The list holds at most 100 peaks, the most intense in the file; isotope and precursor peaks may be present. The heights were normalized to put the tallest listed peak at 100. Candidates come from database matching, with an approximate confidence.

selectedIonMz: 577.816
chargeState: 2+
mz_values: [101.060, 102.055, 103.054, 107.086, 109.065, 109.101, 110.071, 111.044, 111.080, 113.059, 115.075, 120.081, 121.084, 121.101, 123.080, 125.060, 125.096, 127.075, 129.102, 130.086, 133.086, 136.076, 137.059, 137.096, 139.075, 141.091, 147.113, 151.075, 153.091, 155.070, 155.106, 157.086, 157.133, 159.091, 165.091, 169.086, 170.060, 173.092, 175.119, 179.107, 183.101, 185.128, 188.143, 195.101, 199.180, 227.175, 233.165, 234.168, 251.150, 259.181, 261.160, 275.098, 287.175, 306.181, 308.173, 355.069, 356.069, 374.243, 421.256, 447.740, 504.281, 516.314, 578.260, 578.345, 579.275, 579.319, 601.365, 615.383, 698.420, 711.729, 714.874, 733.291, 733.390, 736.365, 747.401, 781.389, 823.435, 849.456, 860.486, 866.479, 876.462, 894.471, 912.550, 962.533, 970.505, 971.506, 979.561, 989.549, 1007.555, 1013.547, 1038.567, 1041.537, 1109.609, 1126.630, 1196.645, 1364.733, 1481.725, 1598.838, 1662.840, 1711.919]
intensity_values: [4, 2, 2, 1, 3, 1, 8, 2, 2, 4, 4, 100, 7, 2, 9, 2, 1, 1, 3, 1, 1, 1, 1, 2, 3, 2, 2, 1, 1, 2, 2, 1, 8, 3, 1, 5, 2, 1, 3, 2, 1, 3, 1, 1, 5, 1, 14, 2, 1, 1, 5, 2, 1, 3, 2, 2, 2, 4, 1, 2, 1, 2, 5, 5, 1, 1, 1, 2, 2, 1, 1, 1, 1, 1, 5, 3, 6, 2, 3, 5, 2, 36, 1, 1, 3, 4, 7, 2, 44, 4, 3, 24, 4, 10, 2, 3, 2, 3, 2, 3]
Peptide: LFKM[+15.9949]TGSLNK 55%
Annotated peaks:
147.113 y1
374.243 y3
1041.537 y9
261.160 b2
781.389 b7
894.471 b8
447.740 b8(2+)
129.102 y1-18
130.086 y1-17
876.462 b8-18
233.165 a2
866.479 a8
120.081 immonium F
121.084 immonium F M+1
234.168 a2 M+1

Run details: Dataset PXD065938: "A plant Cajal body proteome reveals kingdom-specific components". This sample is of Nicotiana benthamiana origin. Conditions of this sample: material: leaf nuclear fractions and isolated Cajal bodies; extract: fluorescence-activated sorted nuclei and particles, crosslink reversed; method: label-free, Orbitrap Exploris 480, top20 HCD; pooled peak list. The proteins underwent trypsin digestion. Fragment m/z values are singly charged equivalents where a charge could be assigned, and as recorded otherwise.